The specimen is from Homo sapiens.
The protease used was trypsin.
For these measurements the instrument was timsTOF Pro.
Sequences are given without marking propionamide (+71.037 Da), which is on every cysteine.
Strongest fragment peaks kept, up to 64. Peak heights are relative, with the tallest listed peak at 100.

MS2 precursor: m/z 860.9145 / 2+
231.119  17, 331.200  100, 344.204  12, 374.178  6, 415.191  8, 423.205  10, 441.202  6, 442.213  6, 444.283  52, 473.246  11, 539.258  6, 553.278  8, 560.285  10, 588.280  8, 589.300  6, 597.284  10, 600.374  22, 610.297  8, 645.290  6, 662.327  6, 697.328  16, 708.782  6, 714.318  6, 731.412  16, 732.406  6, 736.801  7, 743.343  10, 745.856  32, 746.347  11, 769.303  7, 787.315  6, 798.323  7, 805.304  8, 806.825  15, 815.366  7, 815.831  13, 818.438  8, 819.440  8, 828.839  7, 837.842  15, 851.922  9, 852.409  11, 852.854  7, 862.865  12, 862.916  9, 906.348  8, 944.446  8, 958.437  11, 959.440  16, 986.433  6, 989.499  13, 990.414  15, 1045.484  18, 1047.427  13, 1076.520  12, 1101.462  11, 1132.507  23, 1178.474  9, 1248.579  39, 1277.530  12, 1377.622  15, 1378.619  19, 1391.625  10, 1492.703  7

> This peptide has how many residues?
The peptide has 16 residues.

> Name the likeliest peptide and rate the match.
VMLEGDSEEMGVIPSK
Posterior probability: 99%
Also possible: none

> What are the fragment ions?
- y3 +PSK, 331.200
- y4 +I, 444.283
- y6 +GV, 600.374
- y7 +M, 731.412
- y9 +EE, 989.499
- y10 +S, 1076.520
- y12 +GD, 1248.579
- y13 +E, 1377.622
- y14++ +L, 745.856
- b2 +VM, 231.119
- b3 +L, 344.204
- b4 +E, 473.246
- b6 +GD, 645.290
- b9 +SEE, 990.414
- b11 +MG, 1178.474
- b12 +V, 1277.530
- b7-H2O, 714.318
- precursor-NH3++, 852.409
- int MLE, 374.178
- y13 13C, 1378.619